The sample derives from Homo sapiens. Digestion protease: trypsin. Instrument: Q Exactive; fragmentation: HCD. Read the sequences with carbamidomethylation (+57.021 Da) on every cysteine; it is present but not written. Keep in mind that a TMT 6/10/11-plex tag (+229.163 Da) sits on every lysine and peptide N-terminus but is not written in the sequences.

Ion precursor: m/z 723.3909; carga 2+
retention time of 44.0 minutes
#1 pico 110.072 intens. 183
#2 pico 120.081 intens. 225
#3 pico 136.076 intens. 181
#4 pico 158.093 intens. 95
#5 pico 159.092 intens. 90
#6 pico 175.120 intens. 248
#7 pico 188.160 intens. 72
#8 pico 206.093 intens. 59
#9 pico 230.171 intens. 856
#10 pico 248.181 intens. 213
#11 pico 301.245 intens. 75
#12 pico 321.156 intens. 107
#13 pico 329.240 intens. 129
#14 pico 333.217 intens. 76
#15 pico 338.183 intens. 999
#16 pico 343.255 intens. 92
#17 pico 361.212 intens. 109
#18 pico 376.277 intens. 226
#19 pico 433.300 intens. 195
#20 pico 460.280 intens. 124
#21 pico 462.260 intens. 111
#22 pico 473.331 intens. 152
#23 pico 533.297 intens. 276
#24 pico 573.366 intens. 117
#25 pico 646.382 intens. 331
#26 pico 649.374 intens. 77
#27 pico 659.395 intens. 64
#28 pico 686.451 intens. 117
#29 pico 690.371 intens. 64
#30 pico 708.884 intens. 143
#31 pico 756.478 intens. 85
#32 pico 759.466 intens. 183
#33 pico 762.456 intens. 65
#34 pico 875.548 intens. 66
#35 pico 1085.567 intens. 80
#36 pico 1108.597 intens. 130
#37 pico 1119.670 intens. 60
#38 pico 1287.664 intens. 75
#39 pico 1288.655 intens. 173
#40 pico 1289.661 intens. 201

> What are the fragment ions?
m/z 175.120: y1 +R
m/z 338.183: y2 +Y
m/z 1085.567: y9
m/z 361.212: b1 +M
m/z 462.260: b2 +T
m/z 533.297: b3 +A
m/z 646.382: b4 +I
m/z 759.466: b5 +I
m/z 1108.597: b8 +FSD
m/z 158.093: y1-NH3
m/z 321.156: y2-NH3
m/z 333.217: a1
m/z 120.081: immonium F
m/z 136.076: immonium Y
m/z 230.171: whole tag

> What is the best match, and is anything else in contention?
MTAIIFSDYR, secure

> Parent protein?
Golgi apparatus protein 1 (GLG1, Q92896), residues 223 to 232.

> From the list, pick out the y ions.
y1, y2 and y9.

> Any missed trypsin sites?
It has none.